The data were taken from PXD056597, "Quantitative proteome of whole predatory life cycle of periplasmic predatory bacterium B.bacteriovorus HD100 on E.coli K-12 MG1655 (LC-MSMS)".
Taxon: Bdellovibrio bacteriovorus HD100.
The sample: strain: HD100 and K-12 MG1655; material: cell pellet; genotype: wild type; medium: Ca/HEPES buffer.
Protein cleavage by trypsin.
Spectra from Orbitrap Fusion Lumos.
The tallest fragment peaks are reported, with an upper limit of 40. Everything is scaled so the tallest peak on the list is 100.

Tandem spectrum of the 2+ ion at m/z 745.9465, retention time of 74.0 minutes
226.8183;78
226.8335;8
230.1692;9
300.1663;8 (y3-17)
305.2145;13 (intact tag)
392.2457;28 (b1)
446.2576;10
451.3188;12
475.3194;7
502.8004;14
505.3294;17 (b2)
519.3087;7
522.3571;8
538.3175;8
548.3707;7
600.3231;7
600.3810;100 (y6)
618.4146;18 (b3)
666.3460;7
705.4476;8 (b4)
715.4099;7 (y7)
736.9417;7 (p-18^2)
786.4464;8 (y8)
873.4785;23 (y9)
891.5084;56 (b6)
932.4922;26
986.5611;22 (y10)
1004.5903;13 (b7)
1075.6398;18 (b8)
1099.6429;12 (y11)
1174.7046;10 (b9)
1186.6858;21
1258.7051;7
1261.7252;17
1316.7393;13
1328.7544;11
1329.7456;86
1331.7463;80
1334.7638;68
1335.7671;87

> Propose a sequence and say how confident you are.
(+304.21)-SILSADLAVAAR
Estimated probability: 99%

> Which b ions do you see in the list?
b1, b2, b3, b4, b6, b7, b8 and b9.

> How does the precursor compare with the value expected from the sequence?
Using the theoretical m/z of 745.9467, one obtains an error of -0.3 ppm.

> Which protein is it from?
ABC-type transport system, permease component (Bd0342, Q6MQW1), residues 51 to 62.